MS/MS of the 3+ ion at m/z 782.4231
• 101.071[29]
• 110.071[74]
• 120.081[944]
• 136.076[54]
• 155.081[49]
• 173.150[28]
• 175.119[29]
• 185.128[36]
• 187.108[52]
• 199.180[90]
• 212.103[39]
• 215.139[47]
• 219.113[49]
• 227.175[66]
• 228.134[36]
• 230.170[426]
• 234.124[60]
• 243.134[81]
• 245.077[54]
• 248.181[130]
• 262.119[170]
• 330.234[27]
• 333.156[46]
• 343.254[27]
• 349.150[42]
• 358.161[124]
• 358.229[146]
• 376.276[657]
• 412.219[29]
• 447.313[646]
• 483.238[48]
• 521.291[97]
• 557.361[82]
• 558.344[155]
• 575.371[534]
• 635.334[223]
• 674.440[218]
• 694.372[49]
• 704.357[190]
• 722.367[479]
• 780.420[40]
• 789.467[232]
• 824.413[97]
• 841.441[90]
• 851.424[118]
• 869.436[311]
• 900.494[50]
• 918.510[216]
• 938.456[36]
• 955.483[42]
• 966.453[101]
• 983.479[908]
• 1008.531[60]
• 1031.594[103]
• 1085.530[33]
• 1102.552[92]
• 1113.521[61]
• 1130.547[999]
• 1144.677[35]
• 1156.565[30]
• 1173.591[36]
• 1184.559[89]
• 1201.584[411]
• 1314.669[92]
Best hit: [TMT6plex]-QYNSFNFALLEDVQAK[TMT6plex]
Posterior probability: 99%
Modified residues: a TMT 6/10/11-plex tag on the N-terminus and a TMT 6/10/11-plex tag on K16; Chemical formula: C102[13C]8H167N23[15N]2O31; Precursor mass error: +0.2 ppm; Taxon: Homo sapiens; Neutral mass: 2344.247 Da; Order not shown by the fragments: none
Peaks accounted for: y1 (376.276); y2 (447.313); y3 (575.371); y4 (674.440); y5 (789.467); y6 (918.510); y7 (1031.594); y8 (1144.677); b1 (358.229); b2 (521.291); b3 (635.334); b4 (722.367); b5 (869.436); b6 (983.479); b7 (1130.547); b8 (1201.584); b9 (1314.669); y3-H2O (557.361); y3-NH3 (558.344); y6-H2O (900.494); b4-H2O (704.357); b5-H2O (851.424); b6-NH3 (966.453); b7-NH3 (1113.521); b8-NH3 (1184.559); a1 (330.234); a4 (694.372); a5 (841.441); a6 (955.483); a7 (1102.552); a8 (1173.591); int(AL) (185.128); int(LL-CO) (199.180); int(LE-CO) (215.139); int(FA) (219.113); int(LL) (227.175); int(VQ) (228.134); int(FN-CO) (234.124); int(LE) (243.134); int(ED) (245.077); int(FN) (262.119); int(NFA) (333.156); int(NSF) (349.150); int(LED) (358.161); imm(Q) (101.071); imm(F) (120.081); imm(Y) (136.076); tag ion (230.170)

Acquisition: Species: Homo sapiens. Recorded for this sample: material: esophageal biopsy; multiplexed: Barrett's esophagus, paired adjacent normal and non-Barrett's control biopsies. Protease used: trypsin. For these measurements the instrument was Q Exactive HF-X. Fragment m/z values are singly charged equivalents where a charge could be assigned, and as recorded otherwise.